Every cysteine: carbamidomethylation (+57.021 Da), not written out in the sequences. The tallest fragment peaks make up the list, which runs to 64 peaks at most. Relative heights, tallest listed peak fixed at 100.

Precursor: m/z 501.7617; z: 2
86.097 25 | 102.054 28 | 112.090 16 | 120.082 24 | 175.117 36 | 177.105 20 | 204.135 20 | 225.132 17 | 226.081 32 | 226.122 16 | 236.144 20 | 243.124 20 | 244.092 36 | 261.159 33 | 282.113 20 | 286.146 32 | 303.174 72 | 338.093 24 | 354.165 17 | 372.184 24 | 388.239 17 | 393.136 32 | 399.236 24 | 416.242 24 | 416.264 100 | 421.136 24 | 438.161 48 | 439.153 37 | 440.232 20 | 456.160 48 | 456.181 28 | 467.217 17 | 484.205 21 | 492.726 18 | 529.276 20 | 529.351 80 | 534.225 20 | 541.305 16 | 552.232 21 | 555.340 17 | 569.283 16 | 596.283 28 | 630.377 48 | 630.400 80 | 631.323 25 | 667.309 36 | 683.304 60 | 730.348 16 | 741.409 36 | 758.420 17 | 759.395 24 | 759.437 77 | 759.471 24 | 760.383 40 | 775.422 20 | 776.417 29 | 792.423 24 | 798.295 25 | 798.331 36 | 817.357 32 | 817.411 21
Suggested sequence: ENETLIQR
Estimated probability: 99%
PTMs: none
Molecular formula: C41H71N13O16
Precursor mass error: -5.3 ppm
Intensity explained: 35%
Bond coverage: 6 of 7
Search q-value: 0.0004
Organism: Homo sapiens
Measured neutral mass: 1001.509 Da
Interpreted peaks: 175.117 y1 +R, 303.174 y2 +Q, 416.264 y3 +I, 529.351 y4 +L, 630.400 y5 +T, 759.437 y6 +E, 244.092 b2 +EN, 286.146 y2-NH3, 399.236 y3-NH3, 226.081 b2-H2O, 456.181 b4-H2O, 102.054 a1, 86.097 imm(L/I)

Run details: The analysed material came from Homo sapiens. Conditions of this sample: material: induced pluripotent stem cells; strain: 32R1-P32. Peptides were generated by digestion with trypsin. The instrument was TripleTOF 5600.